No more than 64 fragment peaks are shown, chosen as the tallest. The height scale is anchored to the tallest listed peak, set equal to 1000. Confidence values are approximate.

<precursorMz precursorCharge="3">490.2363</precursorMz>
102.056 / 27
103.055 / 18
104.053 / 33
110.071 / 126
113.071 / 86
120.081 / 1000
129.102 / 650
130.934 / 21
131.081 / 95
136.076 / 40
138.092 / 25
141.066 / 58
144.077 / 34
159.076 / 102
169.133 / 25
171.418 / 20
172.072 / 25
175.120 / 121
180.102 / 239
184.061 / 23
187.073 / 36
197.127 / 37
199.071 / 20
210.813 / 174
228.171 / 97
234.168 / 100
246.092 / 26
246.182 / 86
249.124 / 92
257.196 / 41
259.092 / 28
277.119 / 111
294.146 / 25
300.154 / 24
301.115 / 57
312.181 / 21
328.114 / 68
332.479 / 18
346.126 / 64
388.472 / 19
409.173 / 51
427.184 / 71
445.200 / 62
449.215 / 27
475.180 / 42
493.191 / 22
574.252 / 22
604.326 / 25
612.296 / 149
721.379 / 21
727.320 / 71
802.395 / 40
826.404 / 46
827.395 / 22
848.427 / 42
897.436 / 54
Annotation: 175.120 y1+ +R, 312.181 y2+ +H, 612.296 y4+ +HY, 727.320 y5+ +D, 826.404 y6+ +V, 897.436 y7+ +A, 449.215 y7++, 159.076 b2+ +GT, 141.066 b2-H2O+, 131.081 a2+, 102.056 imm E, 110.071 imm H, 136.076 imm Y
Proposed sequence: GTNGEIAVDHYHR [0.99]
Modifications: none | Precursor mass error: +1.1 ppm | Matched intensity: 20% | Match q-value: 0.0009 | Taxon: Bacillus subtilis | Observed mass: 1467.687 Da

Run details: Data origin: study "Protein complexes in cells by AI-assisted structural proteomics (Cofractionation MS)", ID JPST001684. Source organism: Bacillus subtilis subsp. subtilis str. 168. Sample conditions: strain: 168. The proteins underwent trypsin digestion. Instrument: Q Exactive.